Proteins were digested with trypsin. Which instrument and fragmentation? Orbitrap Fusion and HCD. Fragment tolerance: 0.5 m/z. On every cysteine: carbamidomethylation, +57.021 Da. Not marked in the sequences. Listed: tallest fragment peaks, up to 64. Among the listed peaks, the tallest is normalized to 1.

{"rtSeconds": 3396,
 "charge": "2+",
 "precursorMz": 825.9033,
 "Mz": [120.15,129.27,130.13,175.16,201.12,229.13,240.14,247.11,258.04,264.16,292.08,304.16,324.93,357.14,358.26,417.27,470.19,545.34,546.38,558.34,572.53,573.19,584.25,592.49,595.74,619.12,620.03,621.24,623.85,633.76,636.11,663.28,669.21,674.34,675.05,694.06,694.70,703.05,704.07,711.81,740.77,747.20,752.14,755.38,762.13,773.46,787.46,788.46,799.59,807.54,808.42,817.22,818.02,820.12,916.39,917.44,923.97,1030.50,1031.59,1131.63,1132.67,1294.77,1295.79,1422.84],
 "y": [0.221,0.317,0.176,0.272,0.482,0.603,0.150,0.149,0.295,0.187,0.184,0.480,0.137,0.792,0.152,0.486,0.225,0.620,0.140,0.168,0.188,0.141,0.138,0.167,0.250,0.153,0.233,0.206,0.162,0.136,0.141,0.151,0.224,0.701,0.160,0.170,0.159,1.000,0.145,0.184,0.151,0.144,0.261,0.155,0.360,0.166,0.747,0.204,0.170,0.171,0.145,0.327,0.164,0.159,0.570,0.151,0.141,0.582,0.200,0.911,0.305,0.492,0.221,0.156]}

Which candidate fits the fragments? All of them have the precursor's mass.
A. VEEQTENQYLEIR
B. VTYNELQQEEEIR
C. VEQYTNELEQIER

C
Match counts for b and y ions: 6 for A, 5 for B and 15 for C.

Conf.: 99%
Interpreted peaks: 175.16 is y1, 201.12 is a2, 229.13 is b2, 304.16 is y2, 357.14 is b3, 358.26 is b3 M+1, 417.27 is y3, 545.34 is y4, 546.38 is y4 M+1, 674.34 is y5, 703.05 is y11-H2O++, 711.81 is y11++, 787.46 is y6, 788.46 is y6 M+1, 817.22 is parent-H2O++, 916.39 is y7, 917.44 is y7 M+1, 1030.50 is y8, 1031.59 is y8 M+1, 1131.63 is y9, 1132.67 is y9 M+1, 1294.77 is y10, 1295.79 is y10 M+1, 1422.84 is y11